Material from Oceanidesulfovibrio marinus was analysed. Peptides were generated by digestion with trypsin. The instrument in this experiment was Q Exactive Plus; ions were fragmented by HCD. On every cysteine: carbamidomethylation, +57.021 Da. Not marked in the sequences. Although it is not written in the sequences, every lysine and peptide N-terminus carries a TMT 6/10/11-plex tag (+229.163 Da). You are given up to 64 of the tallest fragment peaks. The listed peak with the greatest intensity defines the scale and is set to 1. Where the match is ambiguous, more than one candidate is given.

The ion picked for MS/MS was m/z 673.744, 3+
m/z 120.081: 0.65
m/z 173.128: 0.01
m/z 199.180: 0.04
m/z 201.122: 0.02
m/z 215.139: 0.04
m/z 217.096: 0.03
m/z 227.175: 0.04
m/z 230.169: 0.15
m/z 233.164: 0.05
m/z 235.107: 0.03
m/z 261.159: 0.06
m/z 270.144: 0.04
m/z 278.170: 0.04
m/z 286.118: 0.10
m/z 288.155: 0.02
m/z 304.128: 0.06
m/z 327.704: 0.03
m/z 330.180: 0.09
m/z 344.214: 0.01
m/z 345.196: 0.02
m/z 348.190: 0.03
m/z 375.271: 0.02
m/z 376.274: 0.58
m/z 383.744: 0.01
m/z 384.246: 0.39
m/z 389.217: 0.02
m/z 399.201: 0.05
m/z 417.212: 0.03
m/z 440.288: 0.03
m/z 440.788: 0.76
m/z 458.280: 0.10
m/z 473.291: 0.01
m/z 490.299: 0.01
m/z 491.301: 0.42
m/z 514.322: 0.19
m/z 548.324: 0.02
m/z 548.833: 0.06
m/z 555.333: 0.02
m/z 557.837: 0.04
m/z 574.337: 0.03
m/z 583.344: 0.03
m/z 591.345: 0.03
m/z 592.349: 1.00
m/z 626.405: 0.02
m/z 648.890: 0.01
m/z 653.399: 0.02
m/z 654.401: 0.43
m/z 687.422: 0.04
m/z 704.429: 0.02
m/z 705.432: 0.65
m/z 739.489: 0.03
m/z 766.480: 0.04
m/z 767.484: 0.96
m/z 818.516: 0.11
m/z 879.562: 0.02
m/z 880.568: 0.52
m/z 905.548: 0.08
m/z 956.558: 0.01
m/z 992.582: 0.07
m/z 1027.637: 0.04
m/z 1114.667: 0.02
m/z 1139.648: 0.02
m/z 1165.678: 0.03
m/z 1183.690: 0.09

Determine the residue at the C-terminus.
K, lysine.

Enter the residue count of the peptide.
14 amino acid residues.

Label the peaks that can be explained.
376.27 -> y1 +K | 491.30 -> y2 +D | 592.35 -> y3 +T | 705.43 -> y4 +I | 818.52 -> y5 +L | 905.55 -> y6 +S | 992.58 -> y7 +S | 1139.65 -> y8 +F | 345.20 -> b1 +D | 458.28 -> b2 +L | 555.33 -> b3 +P | 654.40 -> b4 +V | 767.48 -> b5 +I | 880.57 -> b6 +L | 1027.64 -> b7 +F | 1114.67 -> b8 +S | 473.29 -> y2-H2O | 574.34 -> y3-H2O | 687.42 -> y4-H2O | 344.21 -> y4-H2O 2+ | 1183.69 -> b9-H2O | 626.41 -> a4 | 739.49 -> a5 | 173.13 -> int(SL-CO) | 199.18 -> int(IL-CO) | 201.12 -> int(SL) | 215.14 -> int(IT) | 217.10 -> int(FS-H2O) | 227.18 -> int(IL) | 233.16 -> int(LF-CO) | 235.11 -> int(FS) | 261.16 -> int(LF) | 270.14 -> int(SSL-H2O) | 288.16 -> int(SSL) | 330.18 -> int(LFS-H2O) | 348.19 -> int(LFS) | 120.08 -> imm. F | 230.17 -> intact tag

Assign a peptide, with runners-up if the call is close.
DLPVILFSSLITDK
Reliability: near certain

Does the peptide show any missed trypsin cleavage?
There are none.

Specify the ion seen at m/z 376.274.
The peak at m/z 376.274 is the ion y1, which here means the last residue (K), charge 1+.

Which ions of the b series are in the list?
b1, b2, b3, b4, b5, b6, b7 and b8.

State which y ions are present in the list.
y1, y2, y3, y4, y5, y6, y7 and y8.